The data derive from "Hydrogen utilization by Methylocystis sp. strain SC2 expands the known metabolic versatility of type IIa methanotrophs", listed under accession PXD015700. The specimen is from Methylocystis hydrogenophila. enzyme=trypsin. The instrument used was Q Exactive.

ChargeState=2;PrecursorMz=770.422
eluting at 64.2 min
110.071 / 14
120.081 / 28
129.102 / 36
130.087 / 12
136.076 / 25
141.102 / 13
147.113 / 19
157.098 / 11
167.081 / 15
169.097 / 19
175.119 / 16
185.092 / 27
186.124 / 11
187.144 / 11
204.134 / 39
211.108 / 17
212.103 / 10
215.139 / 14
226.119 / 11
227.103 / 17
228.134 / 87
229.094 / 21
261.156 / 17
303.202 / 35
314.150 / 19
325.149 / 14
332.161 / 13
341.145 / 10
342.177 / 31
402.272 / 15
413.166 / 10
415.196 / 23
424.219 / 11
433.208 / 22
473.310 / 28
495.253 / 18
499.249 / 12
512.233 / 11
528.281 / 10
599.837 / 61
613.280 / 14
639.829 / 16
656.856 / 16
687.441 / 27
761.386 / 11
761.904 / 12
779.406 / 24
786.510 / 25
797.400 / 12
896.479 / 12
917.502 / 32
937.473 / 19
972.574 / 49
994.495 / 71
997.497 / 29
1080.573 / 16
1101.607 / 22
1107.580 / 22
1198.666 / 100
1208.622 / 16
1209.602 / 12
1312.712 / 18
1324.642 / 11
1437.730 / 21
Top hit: INNPEGEVTIAVVGK
Conf.: 99%
Modified residues: none
Molecular formula: C67H114N18O23
Bond coverage: 11 of 14
Precursor neutral mass: 1538.829 Da
What each peak is: {"y1-18": 129.102, "y1-17": 130.087, "y1": 147.113, "internal VG": 157.098, "y2-18": 186.124, "internal TI-28": 187.144, "y2": 204.134, "b2-17": 211.108, "internal NP": 212.103, "internal TI": 215.139, "internal PE": 227.103, "b2": 228.134, "internal NN": 229.094, "y3": 303.202, "b3-17": 325.149, "internal NPE": 341.145, "b3": 342.177, "y4": 402.272, "internal PEGE": 413.166, "y5": 473.310, "internal PEGEV": 512.233, "y12(2+)": 599.837, "internal PEGEVT": 613.280, "y13(2+)": 656.856, "y7": 687.441, "parent-17(2+)": 761.904, "y8": 786.510, "y10": 972.574, "y11": 1101.607, "y12": 1198.666, "y13": 1312.712}